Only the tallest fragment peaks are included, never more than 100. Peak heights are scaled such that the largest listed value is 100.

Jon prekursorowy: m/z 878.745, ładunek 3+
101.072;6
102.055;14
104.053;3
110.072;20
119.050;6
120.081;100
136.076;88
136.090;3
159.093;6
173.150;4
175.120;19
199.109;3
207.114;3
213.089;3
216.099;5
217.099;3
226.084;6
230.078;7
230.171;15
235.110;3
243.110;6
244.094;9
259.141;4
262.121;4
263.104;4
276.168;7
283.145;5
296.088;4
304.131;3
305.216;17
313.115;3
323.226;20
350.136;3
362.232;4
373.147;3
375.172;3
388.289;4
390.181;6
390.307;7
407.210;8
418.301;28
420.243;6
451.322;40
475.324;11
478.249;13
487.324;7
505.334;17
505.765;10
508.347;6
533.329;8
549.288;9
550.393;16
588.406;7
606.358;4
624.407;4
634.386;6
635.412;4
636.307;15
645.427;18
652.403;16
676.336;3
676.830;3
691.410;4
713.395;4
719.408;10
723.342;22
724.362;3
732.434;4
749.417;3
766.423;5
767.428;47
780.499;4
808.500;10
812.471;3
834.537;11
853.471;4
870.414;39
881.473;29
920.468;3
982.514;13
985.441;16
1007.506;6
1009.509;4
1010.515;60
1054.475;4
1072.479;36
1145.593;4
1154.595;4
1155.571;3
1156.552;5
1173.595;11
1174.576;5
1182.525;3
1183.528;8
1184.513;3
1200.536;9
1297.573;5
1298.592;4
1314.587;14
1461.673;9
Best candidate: (+304.21)-ISFDNEYFNQSDFSSAAMTR (prob. 0.99)
Mods: a TMTpro tag on the N-terminus
Formula: C109[13C]7H169N27[15N]2O39S
Theoretical neutral mass: 2633.2029 Da
Bonds covered: 18 of 19
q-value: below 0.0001
Protein match: Kinesin-like protein KIF1B (Kif1b, Q60575)
Taxon: Mus musculus
Neutral mass: 2633.213 Da
Residues whose order the peaks leave open: none
Peak annotations:
* 175.120 = y1
* 276.168 = y2
* 407.210 = y3
* 478.249 = y4
* 549.288 = y5
* 723.342 = y7
* 870.414 = y8
* 985.441 = y9
* 1072.479 = y10
* 1200.536 = y11
* 1314.587 = y12
* 418.301 = b1
* 505.334 = b2
* 652.403 = b3
* 767.428 = b4
* 881.473 = b5
* 1010.515 = b6
* 1173.595 = b7
* 259.141 = y2-17
* 390.181 = y3-17
* 1054.475 = y10-18
* 1182.525 = y11-18
* 487.324 = b2-18
* 634.386 = b3-18
* 749.417 = b4-18
* 1155.571 = b7-18
* 1156.552 = b7-17
* 390.307 = a1
* 624.407 = a3
* 1145.593 = a7
* 207.114 = internal SF-28
* 216.099 = internal QS
* 217.099 = internal SF-18
* 226.084 = internal NE-18
* 230.078 = internal DN
* 235.110 = internal SF
* 243.110 = internal NQ
* 244.094 = internal NE
* 262.121 = internal FN
* 263.104 = internal FD
* 304.131 = internal AMT
* 350.136 = internal SFD
* 375.172 = internal AAMT
* 101.072 = immonium Q
* 102.055 = immonium E
* 104.053 = immonium M
* 120.081 = immonium F
* 136.076 = immonium Y
* 305.216 = tag ion

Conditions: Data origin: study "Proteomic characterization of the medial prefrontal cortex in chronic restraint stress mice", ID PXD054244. Species: Mus musculus. The sample: material: medial prefrontal cortex. Protein digestion was performed with trypsin. Mass spectrometer: Orbitrap Fusion Lumos.